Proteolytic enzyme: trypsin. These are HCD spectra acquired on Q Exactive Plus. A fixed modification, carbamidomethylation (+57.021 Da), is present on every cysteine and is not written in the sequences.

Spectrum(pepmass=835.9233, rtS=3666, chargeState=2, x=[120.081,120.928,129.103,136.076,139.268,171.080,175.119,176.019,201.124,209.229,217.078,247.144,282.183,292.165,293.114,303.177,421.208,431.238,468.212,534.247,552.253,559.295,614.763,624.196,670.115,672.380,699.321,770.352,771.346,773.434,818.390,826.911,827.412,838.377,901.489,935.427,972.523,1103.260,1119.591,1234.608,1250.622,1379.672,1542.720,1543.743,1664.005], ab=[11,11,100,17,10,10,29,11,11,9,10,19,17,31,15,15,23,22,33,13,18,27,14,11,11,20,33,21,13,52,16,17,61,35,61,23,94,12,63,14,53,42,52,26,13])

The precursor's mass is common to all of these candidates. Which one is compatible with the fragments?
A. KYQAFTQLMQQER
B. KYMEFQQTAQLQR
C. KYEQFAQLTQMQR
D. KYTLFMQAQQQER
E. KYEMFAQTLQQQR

Best fit: E

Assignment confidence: high
Fragment ions:
120.081	imm. F
136.076	imm. Y
175.119	y1
292.165	b2
293.114	int. YE
303.177	y2
421.208	b3
431.238	y3
534.247	b4-H2O
552.253	b4
559.295	y4
672.380	y5
699.321	b5
770.352	b6
773.434	y6
826.911	precursor-H2O++
827.412	precursor-NH3++
901.489	y7
972.523	y8
1119.591	y9
1250.622	y10
1379.672	y11
1542.720	y12